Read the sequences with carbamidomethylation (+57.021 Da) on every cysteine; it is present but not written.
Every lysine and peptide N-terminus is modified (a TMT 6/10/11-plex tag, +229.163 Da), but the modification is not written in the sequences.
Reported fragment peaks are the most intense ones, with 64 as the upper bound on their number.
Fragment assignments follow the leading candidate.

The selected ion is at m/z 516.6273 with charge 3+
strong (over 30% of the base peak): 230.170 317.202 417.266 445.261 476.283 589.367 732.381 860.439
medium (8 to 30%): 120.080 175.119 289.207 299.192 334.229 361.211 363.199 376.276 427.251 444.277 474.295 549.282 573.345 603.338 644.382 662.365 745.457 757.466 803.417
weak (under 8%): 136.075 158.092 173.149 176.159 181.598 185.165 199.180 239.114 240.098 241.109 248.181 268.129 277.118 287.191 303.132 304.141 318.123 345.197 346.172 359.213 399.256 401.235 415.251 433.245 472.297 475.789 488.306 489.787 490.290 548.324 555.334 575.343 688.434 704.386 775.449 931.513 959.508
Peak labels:
m/z 158.092: y1-NH3+
m/z 175.119: y1+
m/z 230.170: whole tag
m/z 346.172: y3-NH3+
m/z 361.211: b1+
m/z 363.199: y3+
m/z 474.295: b2+
m/z 476.283: y4+
m/z 575.343: a3+
m/z 589.367: y5+
m/z 603.338: b3+
m/z 688.434: y6+
m/z 704.386: a4+
m/z 732.381: b4+
m/z 745.457: y7+
m/z 803.417: b5+
m/z 860.439: b6+
m/z 931.513: a7+
m/z 959.508: b7+
Best candidate: MIEEAGVIISTR (confident, 99%)
Modified residues: only the fixed ones; Share of listed intensity explained: 39%; Bond coverage: 10 of 11; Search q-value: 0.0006; Source protein: Cytosolic acyl coenzyme A thioester hydrolase (Acot7, Q64559); Residues: 80-91; Protein's organism: Rattus norvegicus; Order not shown by the fragments: S10-T11

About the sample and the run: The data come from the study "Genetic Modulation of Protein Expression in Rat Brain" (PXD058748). Derived from Rattus norvegicus. The sample: material: whole brain. Proteins were cut into peptides with trypsin. Instrument: Orbitrap Fusion (fragmentation by HCD).